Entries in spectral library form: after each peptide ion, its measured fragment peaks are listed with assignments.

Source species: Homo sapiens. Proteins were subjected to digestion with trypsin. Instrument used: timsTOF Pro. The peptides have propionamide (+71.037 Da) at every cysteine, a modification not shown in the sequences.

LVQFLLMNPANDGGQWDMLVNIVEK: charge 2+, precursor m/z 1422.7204
272.173|12
276.160|8
279.137|12
341.210|7
371.236|9
375.229|10
389.221|12 = QFL internal
488.287|49 = b(4)
502.301|12 = QFLL internal
557.340|9
601.365|17 = b(5)
602.351|100 = y(5)
603.367|8
643.365|7
686.466|8
697.452|11
701.421|12 = y(6)
701.435|8
714.456|69 = b(6)
730.361|10
731.483|8
732.418|7
754.365|9
790.289|7
814.470|6
815.496|9
828.450|6
845.490|28 = b(7)
846.474|8
853.323|8
915.529|7
918.371|9
935.547|7
942.521|10 = b(8)-NH3
959.546|50 = b(8)
960.529|14
961.541|16
999.451|6
999.546|8
1040.357|9
1072.626|13
1104.489|10
1122.543|14 = y(20) 2+
1154.600|8
1162.599|9
1179.573|16
1226.609|9
1227.590|9
1235.615|9
1241.690|7
1243.469|6
1246.651|6 = y(10)
1248.674|7
1252.620|7 = y(22) 2+
1259.138|6
1284.566|7
1340.658|11
1350.676|7
1358.594|6
1414.203|21 = precursor-NH3 2+
1414.722|35
1415.382|8
1438.599|7
1600.748|6
Match confidence: 99%

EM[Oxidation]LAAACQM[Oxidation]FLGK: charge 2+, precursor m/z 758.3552
213.089|13 = b(2)-CH4SO
235.148|12
259.077|41 = b(2)-H2O
278.090|11
326.175|17
344.163|24
372.159|59 = b(3)-H2O
390.169|30 = b(3)
396.190|10
399.183|10
443.196|68 = b(4)-H2O
445.202|12
446.169|14
450.155|10
464.287|15 = y(4)
465.696|10
488.230|13
514.234|54 = b(5)-H2O
521.235|18
563.760|12
585.280|17
603.280|19 = b(6)
605.286|11
611.318|10 = y(5)
626.276|25
628.276|11
629.765|22
635.273|12
681.284|11
704.307|10
710.304|10
717.855|10
725.343|15
736.286|10
736.313|12
739.382|41 = y(6)
749.836|13 = precursor-NH3 2+
750.336|45
750.390|16
750.851|10
777.327|14 = b(7)
804.420|11
849.427|12 = y(7)-CH4SO
866.366|28
872.403|27
913.428|65 = y(7)
915.421|20
920.467|37 = y(8)-CH4SO
973.452|37
984.462|60 = y(8)
991.507|13 = y(9)-CH4SO
1014.424|12
1034.411|10 = b(9)-H2O
1055.495|100 = y(9)
1062.535|11 = y(10)-CH4SO
1101.519|10
1102.567|47
1104.572|23
1126.534|53 = y(10)
1128.456|14
1239.624|11 = y(11)
1240.604|13
1241.636|20
1258.663|21
Match confidence: 99%

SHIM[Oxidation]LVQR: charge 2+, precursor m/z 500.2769
208.075|8
225.099|24 = b(2)
226.037|7
305.666|7
310.190|11 = a(3)
328.158|6
338.183|7 = b(3)
339.185|8
343.198|8
379.693|12
385.227|7
390.202|6
398.204|6
399.221|6
402.241|6 = y(3)
403.223|7
414.698|6
424.185|6
424.760|10 = y(7)-CH4SO 2+
435.205|7
437.228|8
446.235|16
449.206|6
456.760|12 = y(7) 2+
464.757|8
468.273|10 = precursor-CH4SO 2+
481.210|6
482.221|7
485.220|8 = b(4)
490.242|6
498.205|6
515.331|34 = y(4)
526.262|11
534.299|11
540.276|7
557.269|7
571.310|6
571.331|7
571.347|9
572.358|6
581.339|8
594.227|6
598.305|6 = b(5)
598.370|78 = y(5)-CH4SO
611.247|11
618.317|11
624.351|11
641.288|11
641.361|10
644.242|8
646.349|11
661.330|14
662.363|46 = y(5)
664.378|8
685.338|6
711.450|100 = y(6)-CH4SO
740.359|16
756.401|8
757.383|14
758.396|8
759.380|6
775.447|49 = y(6)
779.355|6
867.432|7
Match confidence: 99%